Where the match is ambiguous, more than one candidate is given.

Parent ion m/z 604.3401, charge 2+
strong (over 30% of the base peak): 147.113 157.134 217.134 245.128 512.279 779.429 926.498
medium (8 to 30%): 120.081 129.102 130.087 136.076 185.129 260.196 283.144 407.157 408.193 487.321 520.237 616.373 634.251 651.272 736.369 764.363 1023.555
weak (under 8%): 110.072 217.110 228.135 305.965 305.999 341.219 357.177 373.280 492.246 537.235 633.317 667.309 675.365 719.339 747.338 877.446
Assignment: AIPFYENLLK - 0.99
Modified residues: none
Elemental formula: C59H90N12O15
Calculated monoisotopic mass: 1206.6649 Da
Error: +0.7 ppm
Share of listed intensity explained: 90%
Cleavages seen: 8 of 9
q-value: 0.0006
Source protein: Dioxygenase (CD630_04510, Q188P2)
Protein positions: 18-27
Measured neutral mass: 1206.666 Da
Order not fixed by the main ion series: A1-I2
Annotated peaks: 217.134 = int. PF-CO, 779.429 = y6, 157.134 = a2, 926.498 = y7, 512.279 = y8(2+), 245.128 = int. PF, 147.113 = y1, 1023.555 = y8, 130.087 = y1-NH3, 120.081 = imm(F), 129.102 = y1-H2O, 764.363 = int. PFYENL, 616.373 = y5, 407.157 = int. YEN, 185.129 = b2, 651.272 = int. PFYEN, 520.237 = int. YENL, 487.321 = y4, 136.076 = imm(Y), 260.196 = y2, 408.193 = int. PFY, 537.235 = int. PFYE, 357.177 = int. ENL, 373.280 = y3, 228.135 = int. NL, 341.219 = int. NLL

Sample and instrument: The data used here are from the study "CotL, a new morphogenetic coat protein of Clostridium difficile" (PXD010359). Organism: Clostridioides difficile 630. Conditions of this sample: strain: 630; material: spores; extract: total spore proteins, urea 8 M. Protease: trypsin. Acquired on Q Exactive HF with HCD.